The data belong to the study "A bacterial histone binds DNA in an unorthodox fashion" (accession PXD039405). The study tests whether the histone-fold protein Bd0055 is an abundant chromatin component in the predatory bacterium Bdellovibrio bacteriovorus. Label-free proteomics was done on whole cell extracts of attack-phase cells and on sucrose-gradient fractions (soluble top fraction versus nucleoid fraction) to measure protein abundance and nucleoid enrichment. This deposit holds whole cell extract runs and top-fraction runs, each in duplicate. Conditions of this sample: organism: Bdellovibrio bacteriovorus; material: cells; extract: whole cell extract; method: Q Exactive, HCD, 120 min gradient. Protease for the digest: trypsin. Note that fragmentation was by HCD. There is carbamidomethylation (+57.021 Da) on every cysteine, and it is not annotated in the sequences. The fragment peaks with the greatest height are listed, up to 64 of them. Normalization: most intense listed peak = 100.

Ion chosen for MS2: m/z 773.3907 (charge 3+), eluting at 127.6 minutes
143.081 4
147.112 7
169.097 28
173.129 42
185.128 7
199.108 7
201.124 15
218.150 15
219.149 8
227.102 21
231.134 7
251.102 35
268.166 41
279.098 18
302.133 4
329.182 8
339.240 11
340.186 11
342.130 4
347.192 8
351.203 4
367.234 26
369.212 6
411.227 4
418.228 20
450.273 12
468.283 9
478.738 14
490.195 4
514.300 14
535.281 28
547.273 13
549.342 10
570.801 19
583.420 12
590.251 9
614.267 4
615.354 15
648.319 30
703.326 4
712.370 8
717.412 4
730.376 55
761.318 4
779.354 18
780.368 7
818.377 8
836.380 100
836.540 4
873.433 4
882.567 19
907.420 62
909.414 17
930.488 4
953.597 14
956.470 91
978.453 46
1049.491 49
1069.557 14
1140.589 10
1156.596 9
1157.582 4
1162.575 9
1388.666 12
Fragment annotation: int(AA) at 143.081; y1 at 147.112; int(PA) at 169.097; a2 at 173.129; int(IA) at 185.128; int(PE-CO) at 199.108; b2 at 201.124; y2 at 218.150; int(PE) at 227.102; int(VPA) at 268.166; int(TEA) at 302.133; y3-H2O at 329.182; int(PEI) at 340.186; int(DPE) at 342.130; y3 at 347.192; b4-H2O at 351.203; int(VPAV) at 367.234; b4 at 369.212; y4 at 418.228; b5-H2O at 450.273; b5 at 468.283; int(PAVVF) at 514.300; y5 at 547.273; b6-H2O at 549.342; y6 at 648.319; y7 at 779.354; y8-H2O at 818.377; y8 at 836.380; y9 at 907.420; b9 at 930.488; y10 at 978.453; y11 at 1049.491; b11 at 1156.596; y12 at 1162.575; y14 at 1388.666
Sequences that fit:
1) TVPAVVFTDPEIAAAGMTEAEAK, 99%
Molecular formula: C102H164N24O35S
Calculated mass: 2317.1512 Da
Mass error: -0.4 ppm
Matched intensity: 60%
Source protein: Dihydrolipoyl dehydrogenase (B9G79_14605, A0A1Z3NB53)
Protein's organism: Bdellovibrio bacteriovorus
Order not shown by the fragments: T1-V2, P3-A4, V6-D9, P10-E11